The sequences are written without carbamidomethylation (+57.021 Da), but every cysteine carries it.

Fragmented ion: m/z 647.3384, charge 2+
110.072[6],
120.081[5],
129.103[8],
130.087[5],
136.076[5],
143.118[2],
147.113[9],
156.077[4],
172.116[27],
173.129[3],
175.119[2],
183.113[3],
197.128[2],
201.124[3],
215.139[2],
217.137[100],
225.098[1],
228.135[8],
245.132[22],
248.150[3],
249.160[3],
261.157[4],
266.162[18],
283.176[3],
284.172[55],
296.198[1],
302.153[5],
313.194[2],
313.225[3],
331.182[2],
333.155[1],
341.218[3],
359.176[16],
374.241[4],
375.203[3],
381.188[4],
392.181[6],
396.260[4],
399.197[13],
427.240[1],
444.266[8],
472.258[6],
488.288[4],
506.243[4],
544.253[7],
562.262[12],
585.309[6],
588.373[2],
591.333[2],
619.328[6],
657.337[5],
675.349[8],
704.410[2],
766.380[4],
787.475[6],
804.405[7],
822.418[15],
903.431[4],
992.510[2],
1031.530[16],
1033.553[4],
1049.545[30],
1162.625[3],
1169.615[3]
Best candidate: MIGGLFIYN[+0.9840]HK
Estimated probability: 99%
Modified residues: deamidation on N9 | Formula: C61H92N14O15S | Monoisotopic mass: 1292.6587 Da | Mass error: +2.7 ppm | Share of listed intensity explained: 73% | Protein: AP-2 complex subunit mu (AP2M1, Q96CW1) | Location: 1-11 | Observed mass: 1292.662 Da | Order taken from the database: none
Ions assigned: 217.14 is a2; 284.17 is y2; 1049.55 is y9; 245.13 is b2; 266.16 is y2-H2O; 359.18 is b4; 822.42 is y6; 399.20 is y3; 562.26 is y4; 147.11 is y1; 444.27 is a5; 129.10 is y1-H2O; 228.14 is internal IGG; 675.35 is y5; 544.25 is y4-H2O; 392.18 is internal IYN[+0.9840]; 619.33 is b6; 472.26 is b5; 110.07 is immonium H; 136.08 is immonium Y; 302.15 is b3; 130.09 is y1-NH3; 120.08 is immonium F; 381.19 is y3-H2O; 341.22 is internal IGGL; 375.20 is internal GGLF; 1162.63 is y10; 331.18 is a4; 591.33 is a6; 992.51 is y8

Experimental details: Sample source (organism): Homo sapiens. Enzymatic digestion was performed using trypsin. Peptides were fragmented with HCD.